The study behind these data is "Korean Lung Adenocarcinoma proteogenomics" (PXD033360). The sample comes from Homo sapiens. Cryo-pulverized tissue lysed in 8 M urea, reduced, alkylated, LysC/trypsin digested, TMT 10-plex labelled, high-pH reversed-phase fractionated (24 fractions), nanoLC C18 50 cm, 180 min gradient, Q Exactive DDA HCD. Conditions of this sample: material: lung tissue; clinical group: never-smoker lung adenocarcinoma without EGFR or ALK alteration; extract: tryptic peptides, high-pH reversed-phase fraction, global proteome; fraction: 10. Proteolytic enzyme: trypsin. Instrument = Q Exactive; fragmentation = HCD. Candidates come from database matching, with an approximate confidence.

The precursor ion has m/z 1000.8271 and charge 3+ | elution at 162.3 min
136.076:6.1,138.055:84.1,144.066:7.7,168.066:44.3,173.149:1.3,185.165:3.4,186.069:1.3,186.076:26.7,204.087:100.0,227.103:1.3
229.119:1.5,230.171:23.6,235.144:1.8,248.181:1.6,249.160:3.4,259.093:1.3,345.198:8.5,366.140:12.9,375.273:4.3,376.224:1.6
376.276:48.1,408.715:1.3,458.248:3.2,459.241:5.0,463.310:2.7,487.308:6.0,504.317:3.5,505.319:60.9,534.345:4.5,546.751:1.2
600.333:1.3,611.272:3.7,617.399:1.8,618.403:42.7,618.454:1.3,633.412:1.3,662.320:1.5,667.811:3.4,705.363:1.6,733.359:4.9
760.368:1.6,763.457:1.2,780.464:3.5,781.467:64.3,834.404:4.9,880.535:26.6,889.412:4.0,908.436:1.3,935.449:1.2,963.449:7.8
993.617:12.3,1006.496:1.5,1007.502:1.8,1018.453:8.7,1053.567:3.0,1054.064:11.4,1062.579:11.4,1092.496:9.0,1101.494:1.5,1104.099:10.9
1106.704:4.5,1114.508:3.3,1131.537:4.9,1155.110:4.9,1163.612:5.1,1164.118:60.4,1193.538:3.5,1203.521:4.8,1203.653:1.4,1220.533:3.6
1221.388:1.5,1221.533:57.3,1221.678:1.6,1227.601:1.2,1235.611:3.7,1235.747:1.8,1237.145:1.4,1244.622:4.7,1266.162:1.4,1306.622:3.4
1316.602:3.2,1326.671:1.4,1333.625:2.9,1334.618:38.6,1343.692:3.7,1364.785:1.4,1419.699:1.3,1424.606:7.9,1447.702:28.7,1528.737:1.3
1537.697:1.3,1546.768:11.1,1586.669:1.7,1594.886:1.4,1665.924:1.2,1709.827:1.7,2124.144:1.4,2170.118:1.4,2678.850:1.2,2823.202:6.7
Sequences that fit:
  [+229.1629]-DN[+876.3223]ATEEEILVYLEK[+229.1629]: 90%
Modifications: a TMT 6/10/11-plex tag on the N-terminus, an N-glycan of composition HexNAc2Hex2Fuc1 on N2 and a TMT 6/10/11-plex tag on K14
Molecular formula: C123[13C]8H212N20[15N]2O56
Theoretical neutral mass: 2999.4627 Da
Mass error: -1.1 ppm
Intensity explained: 69%
Bonds covered: 12 of 13
Protein match: Prosaposin (PSAP, P07602)
Residues: 79-92
Species: Homo sapiens
Measured neutral mass: 2999.459 Da
Peaks accounted for: [(136.08, "imm. Y"), (138.06, "ox HexNAc fragment"), (144.07, "ox HexNAc fragment"), (168.07, "ox HexNAc-2H2O"), (186.08, "ox HexNAc-H2O"), (204.09, "ox HexNAc"), (230.17, "intact tag"), (259.09, "internal EE"), (345.20, "b1"), (366.14, "ox HexHexNAc"), (376.22, "internal LVY"), (376.28, "y1"), (459.24, "b2"), (487.31, "y2-H2O"), (505.32, "y2"), (618.40, "y3"), (760.37, "b5"), (763.46, "y4-H2O"), (781.47, "y4"), (880.54, "y5"), (889.41, "b6"), (993.62, "y6"), (1018.45, "b7"), (1062.58, "Y0++"), (1106.70, "y7"), (1114.51, "b8-NH3"), (1131.54, "b8"), (1164.12, "Y1++"), (1227.60, "b9-NH3"), (1235.75, "y8"), (1237.15, "Y1+Fuc++"), (1244.62, "b9"), (1326.67, "b10-NH3"), (1343.69, "b10"), (1364.79, "y9"), (1594.89, "y11"), (1665.92, "y12"), (2124.14, "Y0")]